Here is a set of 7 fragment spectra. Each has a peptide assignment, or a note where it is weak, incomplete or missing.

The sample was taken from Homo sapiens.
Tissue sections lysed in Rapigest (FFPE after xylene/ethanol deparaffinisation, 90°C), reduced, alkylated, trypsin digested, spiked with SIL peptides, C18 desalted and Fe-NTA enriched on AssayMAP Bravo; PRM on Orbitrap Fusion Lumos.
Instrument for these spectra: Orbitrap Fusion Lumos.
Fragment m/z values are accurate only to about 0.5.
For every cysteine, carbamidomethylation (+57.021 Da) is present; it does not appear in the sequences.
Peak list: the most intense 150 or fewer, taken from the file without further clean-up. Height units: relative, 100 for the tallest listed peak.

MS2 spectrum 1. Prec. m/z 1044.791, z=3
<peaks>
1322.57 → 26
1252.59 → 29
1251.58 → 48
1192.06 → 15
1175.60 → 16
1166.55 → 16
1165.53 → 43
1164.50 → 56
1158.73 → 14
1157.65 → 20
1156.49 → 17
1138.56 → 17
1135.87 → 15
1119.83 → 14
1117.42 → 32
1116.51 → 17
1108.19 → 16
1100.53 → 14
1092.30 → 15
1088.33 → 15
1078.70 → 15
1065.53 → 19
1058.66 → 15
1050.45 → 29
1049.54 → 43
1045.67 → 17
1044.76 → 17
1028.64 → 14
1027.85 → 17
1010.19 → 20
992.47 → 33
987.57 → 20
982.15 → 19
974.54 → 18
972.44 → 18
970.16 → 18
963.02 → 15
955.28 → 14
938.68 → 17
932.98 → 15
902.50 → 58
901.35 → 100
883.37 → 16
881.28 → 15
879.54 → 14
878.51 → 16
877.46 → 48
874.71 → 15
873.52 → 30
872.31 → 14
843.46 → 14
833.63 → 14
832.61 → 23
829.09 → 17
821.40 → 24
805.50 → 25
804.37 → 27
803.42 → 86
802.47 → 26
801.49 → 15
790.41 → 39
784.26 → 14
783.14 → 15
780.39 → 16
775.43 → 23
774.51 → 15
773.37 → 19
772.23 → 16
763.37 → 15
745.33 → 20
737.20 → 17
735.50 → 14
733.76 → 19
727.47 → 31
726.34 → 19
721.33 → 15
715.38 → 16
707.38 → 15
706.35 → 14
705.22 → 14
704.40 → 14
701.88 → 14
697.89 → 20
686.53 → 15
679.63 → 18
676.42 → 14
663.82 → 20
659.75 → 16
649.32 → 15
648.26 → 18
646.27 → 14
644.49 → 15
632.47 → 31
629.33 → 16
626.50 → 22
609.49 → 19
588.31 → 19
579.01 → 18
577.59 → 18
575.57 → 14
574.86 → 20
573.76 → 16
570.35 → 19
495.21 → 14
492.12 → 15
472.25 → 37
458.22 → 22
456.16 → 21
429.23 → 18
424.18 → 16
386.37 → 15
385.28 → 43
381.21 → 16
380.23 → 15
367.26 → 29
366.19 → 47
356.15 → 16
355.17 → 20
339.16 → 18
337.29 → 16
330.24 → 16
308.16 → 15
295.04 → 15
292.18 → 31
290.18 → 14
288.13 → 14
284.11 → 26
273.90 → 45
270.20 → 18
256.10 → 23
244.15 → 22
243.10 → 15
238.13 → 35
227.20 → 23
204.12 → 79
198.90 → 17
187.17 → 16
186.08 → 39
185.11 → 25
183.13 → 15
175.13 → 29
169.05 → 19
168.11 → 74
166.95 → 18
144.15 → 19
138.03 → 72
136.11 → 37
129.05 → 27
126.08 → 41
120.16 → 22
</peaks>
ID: KYS(+79.97)DVEVPASVTGYSFASDGDSGTCSPLR
Posterior probability: 0.90
Alternatives: n/a
Assignments:
immonium F 120.16
immonium Y 136.11
y(1) 175.13
y(2)-H2O 270.20
y(2) or b(5)-H3PO4++ 288.13
b(2) 292.18
b(5)++ 337.29
y(3) 385.28
y(3) M+1 386.37
y(4) 472.25
y(5) 632.47
b(13)++ 707.38
y(6)-H2O 715.38
y(14)++ 735.50
y(7)-NH3 773.37
y(7) 790.41
b(7)-H3PO4 803.42
b(7)-H3PO4 M+1 804.37
b(15)++ 832.61
y(8) 877.46
y(8) M+1 878.51
b(7)-H2O 883.37
b(7) 901.35
b(7) M+1 902.50
y(9) 992.47
y(10) 1049.54
y(10) M+1 1050.45
y(22)++ 1116.51
b(10) 1156.49
b(11)-H3PO4 1157.65
b(11)-H3PO4 M+1 1158.73
y(11) 1164.50
y(11) M+1 1165.53
y(12) 1251.58
y(12) M+1 1252.59
y(13) 1322.57

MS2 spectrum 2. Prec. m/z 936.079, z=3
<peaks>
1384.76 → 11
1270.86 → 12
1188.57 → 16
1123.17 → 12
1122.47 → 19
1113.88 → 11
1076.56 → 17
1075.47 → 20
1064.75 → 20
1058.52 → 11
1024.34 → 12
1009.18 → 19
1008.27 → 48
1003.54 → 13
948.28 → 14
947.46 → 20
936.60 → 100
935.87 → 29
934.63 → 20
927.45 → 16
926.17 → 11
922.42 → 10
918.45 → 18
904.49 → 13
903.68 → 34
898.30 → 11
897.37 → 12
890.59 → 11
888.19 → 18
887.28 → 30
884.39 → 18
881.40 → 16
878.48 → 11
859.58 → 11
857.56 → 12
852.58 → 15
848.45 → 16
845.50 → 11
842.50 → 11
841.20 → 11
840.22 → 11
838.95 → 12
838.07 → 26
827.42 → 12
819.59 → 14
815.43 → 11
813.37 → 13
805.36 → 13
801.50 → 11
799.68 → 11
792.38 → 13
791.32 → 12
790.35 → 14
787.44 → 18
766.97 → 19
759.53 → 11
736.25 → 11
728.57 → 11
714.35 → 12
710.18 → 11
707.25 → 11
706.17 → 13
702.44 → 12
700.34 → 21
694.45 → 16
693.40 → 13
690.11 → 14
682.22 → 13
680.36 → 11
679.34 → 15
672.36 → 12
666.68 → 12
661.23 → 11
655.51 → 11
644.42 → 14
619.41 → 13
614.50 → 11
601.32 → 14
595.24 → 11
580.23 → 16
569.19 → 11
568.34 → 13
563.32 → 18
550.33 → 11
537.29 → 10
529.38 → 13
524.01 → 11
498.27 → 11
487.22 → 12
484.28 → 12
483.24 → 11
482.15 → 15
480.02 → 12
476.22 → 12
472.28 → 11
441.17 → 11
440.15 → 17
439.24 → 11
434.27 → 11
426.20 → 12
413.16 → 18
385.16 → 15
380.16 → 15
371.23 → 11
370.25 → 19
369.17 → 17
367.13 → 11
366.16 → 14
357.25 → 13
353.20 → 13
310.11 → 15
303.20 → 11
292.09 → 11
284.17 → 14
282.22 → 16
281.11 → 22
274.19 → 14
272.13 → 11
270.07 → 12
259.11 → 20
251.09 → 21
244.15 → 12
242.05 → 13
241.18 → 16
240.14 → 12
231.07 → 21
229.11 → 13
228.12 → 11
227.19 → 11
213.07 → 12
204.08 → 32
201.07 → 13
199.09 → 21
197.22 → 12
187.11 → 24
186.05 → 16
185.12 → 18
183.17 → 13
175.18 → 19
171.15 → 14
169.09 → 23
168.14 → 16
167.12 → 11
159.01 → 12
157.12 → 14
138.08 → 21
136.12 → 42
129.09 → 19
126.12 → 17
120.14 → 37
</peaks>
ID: VPSS(+79.97)LDIFTAYNETLQCSHECVR
Posterior probability: 0.65
Alternatives: VPS(+79.97)SLDIFTAYNETLQCSHECVR [0.25]
The doubt is over which residue is modified.
Assignments, taking the likeliest candidate:
immonium F 120.14
immonium Y 136.12
y(1)-H2O 157.12
a(2) 169.09
y(1) 175.18
b(2) 197.22
y(2) 274.19
b(3) 284.17
b(4)-H3PO4 353.20
y(3) 434.27
y(4) 563.32
b(6) 679.34
b(7)-H3PO4 694.45
y(5) 700.34
b(13)++ 759.53
y(12)++ 766.97
y(6) 787.44
b(7) 792.38
y(13)++ 848.45
prec-H3PO4+++ 903.68
y(7) 947.46
y(7) M+1 948.28
y(16)++ 1008.27
y(17)++ 1064.75
y(8) 1075.47
y(8) M+1 1076.56
b(19)++ or y(18)++ 1122.47
y(9) 1188.57

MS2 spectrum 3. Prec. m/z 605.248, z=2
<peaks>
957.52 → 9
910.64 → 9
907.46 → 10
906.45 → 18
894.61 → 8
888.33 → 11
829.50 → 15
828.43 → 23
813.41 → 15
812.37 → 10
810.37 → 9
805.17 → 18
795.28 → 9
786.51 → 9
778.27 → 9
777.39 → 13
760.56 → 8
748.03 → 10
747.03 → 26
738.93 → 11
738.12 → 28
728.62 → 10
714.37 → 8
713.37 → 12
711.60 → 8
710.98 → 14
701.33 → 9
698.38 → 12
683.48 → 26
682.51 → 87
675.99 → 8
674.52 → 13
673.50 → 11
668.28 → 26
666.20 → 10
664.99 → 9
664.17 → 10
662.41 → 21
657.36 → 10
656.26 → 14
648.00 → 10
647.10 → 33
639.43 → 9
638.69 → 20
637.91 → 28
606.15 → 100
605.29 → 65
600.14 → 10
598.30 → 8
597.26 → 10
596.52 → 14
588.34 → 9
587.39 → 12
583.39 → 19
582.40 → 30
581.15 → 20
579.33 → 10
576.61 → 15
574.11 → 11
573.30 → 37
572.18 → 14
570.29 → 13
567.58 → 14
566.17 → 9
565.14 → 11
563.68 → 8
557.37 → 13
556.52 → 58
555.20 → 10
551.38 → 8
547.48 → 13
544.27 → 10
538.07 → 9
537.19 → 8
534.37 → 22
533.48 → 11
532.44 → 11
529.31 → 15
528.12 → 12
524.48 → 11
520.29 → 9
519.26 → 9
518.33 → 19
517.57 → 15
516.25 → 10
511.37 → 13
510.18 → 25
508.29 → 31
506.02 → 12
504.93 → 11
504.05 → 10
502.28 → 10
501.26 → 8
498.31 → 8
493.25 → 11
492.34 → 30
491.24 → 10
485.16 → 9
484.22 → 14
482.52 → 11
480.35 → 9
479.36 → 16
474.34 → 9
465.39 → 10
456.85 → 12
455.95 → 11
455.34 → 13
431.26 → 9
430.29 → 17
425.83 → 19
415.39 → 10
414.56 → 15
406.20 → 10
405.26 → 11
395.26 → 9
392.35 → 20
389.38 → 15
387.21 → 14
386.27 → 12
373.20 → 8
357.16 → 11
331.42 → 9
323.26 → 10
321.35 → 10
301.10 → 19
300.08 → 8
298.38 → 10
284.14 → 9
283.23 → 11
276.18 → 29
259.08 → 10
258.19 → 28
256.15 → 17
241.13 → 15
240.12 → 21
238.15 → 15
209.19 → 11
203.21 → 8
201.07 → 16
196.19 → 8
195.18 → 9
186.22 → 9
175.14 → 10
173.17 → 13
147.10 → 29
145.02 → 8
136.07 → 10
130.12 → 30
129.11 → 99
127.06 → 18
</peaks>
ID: EKAT(+79.97)KS(+79.97)ETR
Posterior probability: 0.95
Alternatives: n/a
Assignments:
y(1) 175.14
b(2)-H2O 240.12
b(2) 258.19
y(2) 276.18
a(3) 301.10
y(3) 405.26
b(4) 510.18
prec-H3PO4++ 556.52
y(4) 572.18
prec-H2O++ 596.52

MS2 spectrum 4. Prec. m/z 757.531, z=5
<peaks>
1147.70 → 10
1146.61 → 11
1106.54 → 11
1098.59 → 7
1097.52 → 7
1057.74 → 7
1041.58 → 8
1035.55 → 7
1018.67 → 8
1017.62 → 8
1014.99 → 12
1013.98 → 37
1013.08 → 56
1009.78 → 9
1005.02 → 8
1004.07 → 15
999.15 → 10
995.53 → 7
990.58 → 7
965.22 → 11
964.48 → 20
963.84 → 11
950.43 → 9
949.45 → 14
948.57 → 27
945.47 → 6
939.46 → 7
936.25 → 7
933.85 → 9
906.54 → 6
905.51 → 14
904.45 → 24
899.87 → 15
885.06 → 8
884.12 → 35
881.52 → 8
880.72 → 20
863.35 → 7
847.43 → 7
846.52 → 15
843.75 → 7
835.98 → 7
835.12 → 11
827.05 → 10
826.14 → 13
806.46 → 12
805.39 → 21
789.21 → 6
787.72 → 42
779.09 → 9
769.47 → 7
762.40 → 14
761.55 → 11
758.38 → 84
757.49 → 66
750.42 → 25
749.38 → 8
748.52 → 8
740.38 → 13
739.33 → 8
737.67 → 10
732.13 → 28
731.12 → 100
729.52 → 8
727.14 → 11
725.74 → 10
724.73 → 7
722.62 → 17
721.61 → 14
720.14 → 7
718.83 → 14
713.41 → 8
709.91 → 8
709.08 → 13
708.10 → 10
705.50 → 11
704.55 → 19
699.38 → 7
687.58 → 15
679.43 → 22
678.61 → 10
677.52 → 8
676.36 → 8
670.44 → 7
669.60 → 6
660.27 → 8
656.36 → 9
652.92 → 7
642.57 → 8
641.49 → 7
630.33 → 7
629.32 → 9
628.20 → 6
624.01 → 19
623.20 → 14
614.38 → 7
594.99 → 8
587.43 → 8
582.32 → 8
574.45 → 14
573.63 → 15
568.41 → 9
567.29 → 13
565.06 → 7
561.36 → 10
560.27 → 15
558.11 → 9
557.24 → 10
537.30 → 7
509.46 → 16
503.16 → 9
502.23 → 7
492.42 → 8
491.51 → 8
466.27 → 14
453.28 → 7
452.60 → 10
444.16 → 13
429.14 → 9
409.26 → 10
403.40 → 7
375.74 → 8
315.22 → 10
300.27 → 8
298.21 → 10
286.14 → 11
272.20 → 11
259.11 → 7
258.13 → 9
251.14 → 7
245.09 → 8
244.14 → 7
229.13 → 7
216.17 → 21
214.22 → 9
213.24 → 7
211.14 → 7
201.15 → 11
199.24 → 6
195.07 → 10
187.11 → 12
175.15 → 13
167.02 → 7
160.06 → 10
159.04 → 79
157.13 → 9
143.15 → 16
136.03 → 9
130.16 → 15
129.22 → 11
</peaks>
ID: HGSYDS(+79.97)LASDHSGQEDEEWLSQVEIVTHTGPHR
Posterior probability: 0.65
Alternatives: HGS(+79.97)YDSLASDHSGQEDEEWLSQVEIVTHTGPHR [0.30]
The doubt is over which residue is modified.
Assignments, taking the likeliest candidate:
immonium Y 136.03
immonium W 159.04
a(2) 167.02
y(1) 175.15
b(2) 195.07
b(6)-H3PO4++ 315.22
y(3) 409.26
y(4) 466.27
b(5) 560.27
y(5) 567.29
b(6)-H3PO4 629.32
y(6) 704.55
y(6) M+1 705.50
b(6) 727.14
y(13)++ 731.12
y(14)++ 787.72
y(7) 805.39
y(7) M+1 806.46
b(16)-H3PO4++ 835.12
b(16)++ 884.12
y(8) 904.45
y(8) M+1 905.51
b(17)++ 948.57
b(18)-H3PO4++ 963.84
y(17)++ 1009.78
b(18)++ 1013.08
y(9) 1017.62
y(10) 1146.61

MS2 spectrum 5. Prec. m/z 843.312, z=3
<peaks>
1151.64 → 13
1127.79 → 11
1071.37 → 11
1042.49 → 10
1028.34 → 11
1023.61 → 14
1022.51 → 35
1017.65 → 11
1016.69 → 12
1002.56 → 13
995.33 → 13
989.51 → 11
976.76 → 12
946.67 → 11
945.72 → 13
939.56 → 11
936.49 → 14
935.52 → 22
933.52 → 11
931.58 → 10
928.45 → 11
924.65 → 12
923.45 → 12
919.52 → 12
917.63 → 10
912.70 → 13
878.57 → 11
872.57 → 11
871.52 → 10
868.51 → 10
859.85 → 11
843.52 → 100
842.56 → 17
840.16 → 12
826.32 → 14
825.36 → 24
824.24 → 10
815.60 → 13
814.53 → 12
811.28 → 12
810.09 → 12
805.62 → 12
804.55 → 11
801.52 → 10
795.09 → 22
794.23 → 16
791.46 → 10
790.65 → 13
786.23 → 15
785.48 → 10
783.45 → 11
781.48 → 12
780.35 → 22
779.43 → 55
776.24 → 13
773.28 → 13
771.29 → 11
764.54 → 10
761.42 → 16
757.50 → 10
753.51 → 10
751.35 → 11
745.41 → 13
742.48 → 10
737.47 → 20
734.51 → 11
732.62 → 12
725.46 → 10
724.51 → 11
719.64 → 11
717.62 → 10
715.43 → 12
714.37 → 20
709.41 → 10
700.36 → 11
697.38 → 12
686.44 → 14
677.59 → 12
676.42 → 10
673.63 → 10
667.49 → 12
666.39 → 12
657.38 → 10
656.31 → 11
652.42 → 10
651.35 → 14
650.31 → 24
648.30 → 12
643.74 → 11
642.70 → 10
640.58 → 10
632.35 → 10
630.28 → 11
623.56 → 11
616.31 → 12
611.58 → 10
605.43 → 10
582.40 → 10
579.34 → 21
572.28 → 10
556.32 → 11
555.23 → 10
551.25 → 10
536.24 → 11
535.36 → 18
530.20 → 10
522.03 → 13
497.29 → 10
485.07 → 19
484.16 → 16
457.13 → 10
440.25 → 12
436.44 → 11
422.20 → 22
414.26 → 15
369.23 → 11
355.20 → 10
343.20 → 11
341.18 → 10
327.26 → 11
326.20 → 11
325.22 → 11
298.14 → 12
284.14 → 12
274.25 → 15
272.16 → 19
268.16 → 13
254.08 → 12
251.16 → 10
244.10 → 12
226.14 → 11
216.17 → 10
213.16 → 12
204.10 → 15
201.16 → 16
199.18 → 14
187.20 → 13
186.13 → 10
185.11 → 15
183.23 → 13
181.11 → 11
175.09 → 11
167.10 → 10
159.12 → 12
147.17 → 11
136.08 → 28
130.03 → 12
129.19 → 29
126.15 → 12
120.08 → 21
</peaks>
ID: SS(+79.97)DPDLS(+79.97)ANSDQESGVEDLSCR
Posterior probability: 0.40
Alternatives: S(+79.97)SDPDLS(+79.97)ANSDQESGVEDLSCR [0.25]; SS(+79.97)DPDLSANS(+79.97)DQESGVEDLSCR [0.10]; SSDPDLS(+79.97)ANS(+79.97)DQESGVEDLSCR [0.10]; other [0.15]
The doubt is over which residue is modified.
Assignments, taking the likeliest candidate:
y(1) 175.09
b(3)-H3PO4 272.16
b(4)-H3PO4 369.23
y(3) 422.20
y(4) 535.36
y(11)++ or b(12)-H3PO4++ 640.58
y(5) 650.31
y(6)-H2O 761.42
y(6) 779.43
y(6) M+1 780.35
y(16)++ 917.63
y(8) 935.52
y(8) M+1 936.49
y(9) 1022.51
y(9) M+1 1023.61
y(10) 1151.64

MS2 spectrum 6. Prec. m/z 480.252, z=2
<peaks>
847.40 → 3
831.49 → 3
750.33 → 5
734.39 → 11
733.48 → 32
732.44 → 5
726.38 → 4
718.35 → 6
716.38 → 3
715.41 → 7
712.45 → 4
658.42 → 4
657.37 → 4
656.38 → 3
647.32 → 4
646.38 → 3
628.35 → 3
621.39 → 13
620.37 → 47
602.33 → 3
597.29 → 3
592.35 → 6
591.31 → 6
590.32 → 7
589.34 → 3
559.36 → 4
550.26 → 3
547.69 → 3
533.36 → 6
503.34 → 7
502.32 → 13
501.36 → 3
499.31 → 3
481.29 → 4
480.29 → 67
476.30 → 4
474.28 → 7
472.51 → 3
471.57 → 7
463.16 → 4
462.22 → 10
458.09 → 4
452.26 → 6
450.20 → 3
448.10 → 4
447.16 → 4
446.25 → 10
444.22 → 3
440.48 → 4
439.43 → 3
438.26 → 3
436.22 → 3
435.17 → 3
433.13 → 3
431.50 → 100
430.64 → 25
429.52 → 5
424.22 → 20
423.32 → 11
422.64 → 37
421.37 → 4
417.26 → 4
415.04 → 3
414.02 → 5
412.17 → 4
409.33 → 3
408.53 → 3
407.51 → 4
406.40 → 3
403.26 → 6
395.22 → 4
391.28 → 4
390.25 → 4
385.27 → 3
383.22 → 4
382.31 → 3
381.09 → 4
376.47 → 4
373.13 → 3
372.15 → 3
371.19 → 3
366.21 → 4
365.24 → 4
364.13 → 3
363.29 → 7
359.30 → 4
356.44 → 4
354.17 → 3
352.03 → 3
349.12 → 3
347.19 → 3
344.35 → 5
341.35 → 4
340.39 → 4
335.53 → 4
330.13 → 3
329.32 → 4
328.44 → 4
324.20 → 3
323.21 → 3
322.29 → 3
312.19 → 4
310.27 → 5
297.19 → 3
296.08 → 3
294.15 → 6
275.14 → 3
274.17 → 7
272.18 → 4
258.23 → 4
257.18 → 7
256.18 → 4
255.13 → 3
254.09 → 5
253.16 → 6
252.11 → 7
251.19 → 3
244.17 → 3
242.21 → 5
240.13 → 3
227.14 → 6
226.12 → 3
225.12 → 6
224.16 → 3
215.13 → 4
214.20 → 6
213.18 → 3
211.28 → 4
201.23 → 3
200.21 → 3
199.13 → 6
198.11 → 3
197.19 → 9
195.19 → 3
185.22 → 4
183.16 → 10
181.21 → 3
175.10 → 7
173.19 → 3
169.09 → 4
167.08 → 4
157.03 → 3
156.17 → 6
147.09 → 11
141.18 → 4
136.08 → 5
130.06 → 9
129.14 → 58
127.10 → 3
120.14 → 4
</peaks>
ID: KIVAS(+79.97)FSK
Posterior probability: 0.55
Alternatives: KIVASFS(+79.97)K [0.35]
The doubt is over which residue is modified.
Assignments, taking the likeliest candidate:
y(1)-H2O 129.14
y(1) 147.09
b(2) 242.21
b(3)-NH3 324.20
b(3) 341.35
prec-H3PO4++ 431.50
y(4)-H3PO4 450.20
y(6)-H3PO4 620.37
y(6)-H3PO4 M+1 621.39
b(6)-H3PO4 628.35
b(7)-H3PO4 715.41
b(7)-H3PO4 M+1 716.38
y(6) 718.35
b(6) 726.38
y(7)-H3PO4 733.48
y(7)-H3PO4 M+1 734.39

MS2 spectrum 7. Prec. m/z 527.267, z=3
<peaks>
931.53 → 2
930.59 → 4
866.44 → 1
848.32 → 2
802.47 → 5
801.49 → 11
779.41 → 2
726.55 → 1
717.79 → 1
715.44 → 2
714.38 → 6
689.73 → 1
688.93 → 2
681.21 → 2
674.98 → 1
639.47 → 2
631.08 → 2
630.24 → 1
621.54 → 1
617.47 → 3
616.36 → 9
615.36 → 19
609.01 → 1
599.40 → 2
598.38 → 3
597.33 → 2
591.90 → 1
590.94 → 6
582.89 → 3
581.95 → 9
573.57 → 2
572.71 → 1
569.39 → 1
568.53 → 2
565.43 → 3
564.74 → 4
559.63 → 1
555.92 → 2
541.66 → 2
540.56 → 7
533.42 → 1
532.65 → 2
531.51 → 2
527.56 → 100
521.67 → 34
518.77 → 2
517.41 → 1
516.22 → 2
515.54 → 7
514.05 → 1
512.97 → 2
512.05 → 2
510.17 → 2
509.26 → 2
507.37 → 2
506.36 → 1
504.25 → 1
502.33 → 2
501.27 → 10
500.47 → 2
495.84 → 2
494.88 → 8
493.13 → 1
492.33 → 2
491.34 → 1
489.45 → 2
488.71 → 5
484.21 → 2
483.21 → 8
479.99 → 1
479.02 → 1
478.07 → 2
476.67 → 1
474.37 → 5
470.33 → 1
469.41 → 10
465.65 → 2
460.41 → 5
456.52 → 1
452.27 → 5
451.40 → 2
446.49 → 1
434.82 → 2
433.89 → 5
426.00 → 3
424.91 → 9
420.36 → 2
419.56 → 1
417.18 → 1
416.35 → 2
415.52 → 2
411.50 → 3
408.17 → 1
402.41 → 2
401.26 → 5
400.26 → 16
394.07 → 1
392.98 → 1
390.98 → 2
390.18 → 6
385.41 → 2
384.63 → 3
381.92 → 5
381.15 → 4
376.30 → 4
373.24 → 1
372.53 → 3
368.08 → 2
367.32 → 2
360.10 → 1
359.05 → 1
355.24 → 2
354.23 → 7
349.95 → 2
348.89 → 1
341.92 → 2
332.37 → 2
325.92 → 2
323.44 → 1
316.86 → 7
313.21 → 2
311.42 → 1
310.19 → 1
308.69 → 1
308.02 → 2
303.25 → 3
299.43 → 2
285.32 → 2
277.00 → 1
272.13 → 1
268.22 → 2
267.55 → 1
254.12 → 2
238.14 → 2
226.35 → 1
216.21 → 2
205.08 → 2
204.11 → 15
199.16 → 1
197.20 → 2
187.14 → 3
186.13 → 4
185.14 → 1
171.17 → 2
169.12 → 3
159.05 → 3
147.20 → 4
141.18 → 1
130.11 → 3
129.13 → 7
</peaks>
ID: KRS(+79.97)PTESVNTPVGK
Posterior probability: 0.98
Alternatives: n/a
Assignments:
y(1)-H2O 129.13
y(1) 147.20
y(2)-H2O 186.13
y(2) 204.11
y(3) 303.25
b(3)-H3PO4 354.23
b(3)-H3PO4 M+1 355.24
b(7)-H3PO4++ 384.63
b(6)++ 390.18
y(4) 400.26
b(7)-H2O++ 424.91
b(7)++ 433.89
b(3) 452.27
b(8)-H2O++ 474.37
prec-H3PO4+++ 494.88
y(5) 501.27
y(5) M+1 502.33
b(9)++ 540.56
y(11)++ 564.74
b(10)-H2O++ 581.95
b(10)++ 590.94
y(6) 615.36
y(6) M+1 616.36
y(7) 714.38
y(7) M+1 715.44
b(6) 779.41
y(8) 801.49
y(8) M+1 802.47
b(7) 866.44
y(9) 930.59
y(9) M+1 931.53